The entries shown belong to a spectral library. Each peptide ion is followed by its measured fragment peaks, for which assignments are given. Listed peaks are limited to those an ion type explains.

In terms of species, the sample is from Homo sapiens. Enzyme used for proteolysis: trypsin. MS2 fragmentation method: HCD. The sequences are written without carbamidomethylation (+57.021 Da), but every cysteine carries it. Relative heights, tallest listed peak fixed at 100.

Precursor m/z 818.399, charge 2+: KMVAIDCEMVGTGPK
101.108; 8 a1
104.053; 6 Imm-M
129.103; 100 y1-H2O
147.113; 7 y1
171.113; 7 int VA
203.122; 6 int MV-CO
226.155; 5 y2-H2O
231.116; 5 int MV
242.133; 5 b2-H2O
243.117; 7 b2-NH3
244.166; 16 y2
260.143; 14 b2
301.187; 21 y3
302.154; 10 int MVA
341.201; 12 b3-H2O
342.185; 6 b3-NH3
359.212; 26 b3
402.236; 7 y4
430.249; 19 b4
459.257; 35 y5
515.338; 10 a5
543.334; 20 b5
558.326; 15 y6
658.362; 10 b6
689.366; 12 y7
809.396; 8 precursor-H2O^2
809.893; 9 precursor-NH3^2
947.431; 4 b8
978.438; 29 y9
1078.479; 4 b9
1093.467; 69 y10
1177.541; 4 b10
1206.551; 38 y11
1277.588; 51 y12
1376.658; 41 y13
1507.695; 16 y14
Assignment confidence: confident

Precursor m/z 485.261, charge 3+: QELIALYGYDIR
101.072; 5 a1
102.056; 4 Imm-E
136.076; 100 Imm-Y
157.134; 2 int IA-CO
158.093; 3 y1-NH3
175.119; 18 y1
185.129; 3 int IA
193.098; 6 int YG-CO
199.181; 8 int LI-CO
201.124; 5 int DI-CO
221.093; 4 int YG
227.175; 5 int LI
229.119; 3 int DI
240.098; 3 b2-H2O
243.134; 4 int EL
249.160; 9 int LY-CO
258.109; 10 b2
271.177; 3 y2-NH3
277.155; 3 int LY
288.203; 48 y2
336.120; 3 int GYD
353.182; 4 b3-H2O
354.165; 3 b3-NH3
356.218; 3 int ELI
371.193; 13 b3
403.230; 9 y3
427.255; 3 int ELIA
466.267; 3 b4-H2O
467.249; 5 b4-NH3
527.318; 3 a5
537.304; 6 b5-H2O
538.285; 3 b5-NH3
555.313; 9 b5
566.293; 6 y4
623.316; 35 y5
786.378; 15 y6
Assignment confidence: confident